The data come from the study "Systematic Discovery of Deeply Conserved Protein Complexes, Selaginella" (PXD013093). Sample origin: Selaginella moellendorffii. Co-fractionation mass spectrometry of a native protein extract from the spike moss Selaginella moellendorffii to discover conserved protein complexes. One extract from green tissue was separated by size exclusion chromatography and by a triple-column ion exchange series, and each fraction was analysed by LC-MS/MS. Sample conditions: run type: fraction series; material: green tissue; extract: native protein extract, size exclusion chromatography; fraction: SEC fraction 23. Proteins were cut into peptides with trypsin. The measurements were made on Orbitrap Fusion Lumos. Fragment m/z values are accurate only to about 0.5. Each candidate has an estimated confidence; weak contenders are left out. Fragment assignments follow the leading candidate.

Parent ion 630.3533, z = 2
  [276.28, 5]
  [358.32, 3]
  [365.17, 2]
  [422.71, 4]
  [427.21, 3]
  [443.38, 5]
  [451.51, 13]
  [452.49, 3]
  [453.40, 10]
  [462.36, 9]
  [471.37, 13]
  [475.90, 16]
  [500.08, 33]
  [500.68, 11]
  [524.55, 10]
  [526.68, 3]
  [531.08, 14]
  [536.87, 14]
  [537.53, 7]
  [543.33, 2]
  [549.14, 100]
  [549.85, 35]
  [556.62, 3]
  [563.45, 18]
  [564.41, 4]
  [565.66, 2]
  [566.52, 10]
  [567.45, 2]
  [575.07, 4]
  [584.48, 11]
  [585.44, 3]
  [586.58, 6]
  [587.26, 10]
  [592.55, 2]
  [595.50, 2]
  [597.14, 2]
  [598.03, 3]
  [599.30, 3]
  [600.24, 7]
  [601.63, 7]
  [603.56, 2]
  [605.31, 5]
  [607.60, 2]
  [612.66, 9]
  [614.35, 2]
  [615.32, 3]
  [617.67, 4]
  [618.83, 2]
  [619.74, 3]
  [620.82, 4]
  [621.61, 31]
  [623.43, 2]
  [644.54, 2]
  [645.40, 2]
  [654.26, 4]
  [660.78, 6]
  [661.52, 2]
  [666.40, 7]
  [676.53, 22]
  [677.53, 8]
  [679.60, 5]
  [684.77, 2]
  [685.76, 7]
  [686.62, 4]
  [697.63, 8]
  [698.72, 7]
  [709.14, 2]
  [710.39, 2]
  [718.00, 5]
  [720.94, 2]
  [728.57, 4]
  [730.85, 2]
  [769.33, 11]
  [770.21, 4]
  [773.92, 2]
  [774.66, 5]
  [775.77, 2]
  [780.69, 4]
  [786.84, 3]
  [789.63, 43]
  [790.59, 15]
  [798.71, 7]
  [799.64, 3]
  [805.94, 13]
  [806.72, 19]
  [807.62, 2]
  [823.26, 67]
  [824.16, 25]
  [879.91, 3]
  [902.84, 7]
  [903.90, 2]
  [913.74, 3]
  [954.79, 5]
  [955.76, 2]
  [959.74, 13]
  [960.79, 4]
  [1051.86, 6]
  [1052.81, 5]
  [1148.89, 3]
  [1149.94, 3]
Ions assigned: 789.63 [y7], 621.61 [precursor-H2O^2], 676.53 [y6], 563.45 [y5], 790.59 [y7 M+1], 531.08 [y10^2], 959.74 [y9], 471.37 [b6], 584.48 [b7], 453.40 [b6-H2O], 566.52 [b7-H2O or y11^2], 462.36 [y4], 677.53 [y6 M+1], 697.63 [b8], 798.71 [b9], 679.60 [b8-H2O], 564.41 [y5 M+1], 960.79 [y9 M+1], 780.69 [b9-H2O], 585.44 [b7 M+1], 913.74 [b10], 799.64 [b9 M+1], 358.32 [b5]
ID: AGATGIIITDTAR (confidence 99%)
Molecular formula: C53H94N16O19
Share of listed intensity explained: 30%
Backbone bonds with an ion: 8 of 12
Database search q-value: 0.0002
Residues the ladder does not order: A1-A3, T11-R13